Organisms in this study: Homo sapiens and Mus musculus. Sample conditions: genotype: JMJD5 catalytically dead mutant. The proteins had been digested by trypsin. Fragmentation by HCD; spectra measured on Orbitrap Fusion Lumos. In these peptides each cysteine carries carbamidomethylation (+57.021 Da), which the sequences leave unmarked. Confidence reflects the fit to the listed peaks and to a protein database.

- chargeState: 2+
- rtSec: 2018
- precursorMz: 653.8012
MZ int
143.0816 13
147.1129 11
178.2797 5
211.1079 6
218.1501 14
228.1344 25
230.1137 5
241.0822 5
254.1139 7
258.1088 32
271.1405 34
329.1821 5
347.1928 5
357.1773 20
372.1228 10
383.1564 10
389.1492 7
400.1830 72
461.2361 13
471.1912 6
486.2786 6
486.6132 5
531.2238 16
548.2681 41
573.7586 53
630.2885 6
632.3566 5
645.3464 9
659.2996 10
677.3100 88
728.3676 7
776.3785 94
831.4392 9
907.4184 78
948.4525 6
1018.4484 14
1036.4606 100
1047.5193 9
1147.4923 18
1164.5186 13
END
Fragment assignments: {"y1": 147.11, "y2": 218.15, "y3": 347.19, "y4": 461.24, "y5": 548.27, "y6": 677.31, "y7": 776.38, "y8": 907.42, "y9": 1036.46, "y10": 1164.52, "b1": 143.08, "b2": 271.14, "b3": 400.18, "b4": 531.22, "b5": 630.29, "y3-H2O": 329.18, "y6-H2O": 659.30, "y9-H2O": 1018.45, "y10-NH3": 1147.49, "y10-H2O++": 573.76, "b2-NH3": 254.11, "b3-NH3": 383.16, "int. QE-CO": 230.11, "int. QE": 258.11, "int. QEM": 389.15}
Putative peptide: [Carbamyl]-VQEMVESNEAK, probability 90%
Mods: carbamylation on the N-terminus | Chemical formula: C52H87N15O22S | Theoretical neutral mass: 1305.5871 Da | Precursor mass error: +0.6 ppm | Matched intensity: 85% | Bond coverage: 10 of 10 | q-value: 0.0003 | Protein's organism: Homo sapiens | Stretches of unproven order: none